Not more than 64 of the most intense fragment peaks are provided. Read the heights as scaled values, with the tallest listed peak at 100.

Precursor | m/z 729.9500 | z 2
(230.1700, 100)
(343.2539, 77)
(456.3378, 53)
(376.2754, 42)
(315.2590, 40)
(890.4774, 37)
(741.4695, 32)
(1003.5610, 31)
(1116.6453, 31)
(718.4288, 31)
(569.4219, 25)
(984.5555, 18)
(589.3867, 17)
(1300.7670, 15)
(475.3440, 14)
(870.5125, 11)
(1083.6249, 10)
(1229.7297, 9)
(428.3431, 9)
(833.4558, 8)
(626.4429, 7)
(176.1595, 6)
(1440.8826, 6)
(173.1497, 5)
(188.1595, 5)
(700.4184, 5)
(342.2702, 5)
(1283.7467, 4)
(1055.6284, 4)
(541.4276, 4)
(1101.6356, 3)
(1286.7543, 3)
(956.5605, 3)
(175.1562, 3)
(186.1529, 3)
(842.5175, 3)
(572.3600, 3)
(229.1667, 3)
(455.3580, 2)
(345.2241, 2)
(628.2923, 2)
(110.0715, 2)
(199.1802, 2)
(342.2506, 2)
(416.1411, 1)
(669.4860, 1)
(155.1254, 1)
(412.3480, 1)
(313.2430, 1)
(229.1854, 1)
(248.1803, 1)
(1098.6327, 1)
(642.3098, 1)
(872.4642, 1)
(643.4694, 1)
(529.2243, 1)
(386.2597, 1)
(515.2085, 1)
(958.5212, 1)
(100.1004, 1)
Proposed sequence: [+229.1629]-IILGDENVK[+229.1629]
Est. probability: 0.99
PTMs: a TMT 6/10/11-plex tag on the N-terminus and a TMT 6/10/11-plex tag on K9
Molecular formula: C60[13C]8H117N13[15N]2O19
Mass error: -0.3 ppm
Organism: Staphylococcus aureus
Precursor neutral mass: 1457.885 Da
Ion assignments: 230.1700 -> intact tag, 315.2590 -> a1, 343.2539 -> b1, 376.2754 -> y1, 416.1411 -> GDEN internal, 428.3431 -> a2, 456.3378 -> b2, 475.3440 -> y2, 541.4276 -> a3, 569.4219 -> b3, 572.3600 -> y3-NH3, 589.3867 -> y3, 626.4429 -> b4, 700.4184 -> y4-H2O, 718.4288 -> y4, 741.4695 -> b5, 833.4558 -> y5, 842.5175 -> a6, 870.5125 -> b6, 872.4642 -> y6-H2O, 890.4774 -> y6, 956.5605 -> a7, 984.5555 -> b7, 1003.5610 -> y7, 1055.6284 -> a8, 1083.6249 -> b8, 1098.6327 -> y8-H2O, 1116.6453 -> y8

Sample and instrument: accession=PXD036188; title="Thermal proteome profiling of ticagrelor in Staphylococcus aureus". The analysed material came from Staphylococcus aureus. Cells or lysate treated with ticagrelor doses, heated across a temperature range; soluble protein collected, processed by modified SP3, trypsin-digested, TMT-labelled, analysed by shotgun LC-MS/MS on a Q Exactive Orbitrap. Conditions of this sample: tmt mix: ticagrelor doses and temperatures (2D thermal proteome profiling). Protein digestion was performed with trypsin. The mass spectrometer used for acquisition was Q Exactive.